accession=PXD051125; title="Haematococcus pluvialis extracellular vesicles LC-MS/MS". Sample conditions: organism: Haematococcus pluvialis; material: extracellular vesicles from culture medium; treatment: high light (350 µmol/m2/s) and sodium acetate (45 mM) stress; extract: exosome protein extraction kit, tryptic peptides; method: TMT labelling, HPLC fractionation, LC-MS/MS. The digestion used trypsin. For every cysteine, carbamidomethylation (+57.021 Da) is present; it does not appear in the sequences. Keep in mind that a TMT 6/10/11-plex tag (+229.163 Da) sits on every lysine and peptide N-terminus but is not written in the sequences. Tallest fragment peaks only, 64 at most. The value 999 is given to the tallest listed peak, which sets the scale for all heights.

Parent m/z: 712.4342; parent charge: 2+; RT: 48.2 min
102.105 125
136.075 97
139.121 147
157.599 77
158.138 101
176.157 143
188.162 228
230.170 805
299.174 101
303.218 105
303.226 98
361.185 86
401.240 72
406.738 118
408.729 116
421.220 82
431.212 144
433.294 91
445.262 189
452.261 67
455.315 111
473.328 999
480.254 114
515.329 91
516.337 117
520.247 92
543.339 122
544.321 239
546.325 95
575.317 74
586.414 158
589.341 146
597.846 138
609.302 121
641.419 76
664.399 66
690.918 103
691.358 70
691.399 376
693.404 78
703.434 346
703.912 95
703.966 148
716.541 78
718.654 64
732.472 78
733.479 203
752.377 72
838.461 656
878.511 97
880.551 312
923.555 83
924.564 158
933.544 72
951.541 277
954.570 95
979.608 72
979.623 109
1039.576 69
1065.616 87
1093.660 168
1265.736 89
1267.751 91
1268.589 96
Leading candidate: TNVFFIPK
How sure: 99%
PTMs: only the fixed ones
Formula: C64[13C]8H112N12[15N]2O15
Monoisotopic mass: 1422.8641 Da
Precursor mass error: -7.2 ppm
Share of listed intensity explained: 54%
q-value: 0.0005
Neutral mass: 1422.854 Da
Peaks accounted for: y2 473.33, intact tag 230.17, b5 838.46, b4 691.40, p-18^2 703.43, y5 880.55, b6 951.54, b3 544.32, y4 733.48, b2 445.26, y7 1093.66, y3 586.41, a3 516.34, y2-18 455.32, y6 979.62, a1 303.23, internal-NVF 361.19, a6 923.56, b6-18 933.54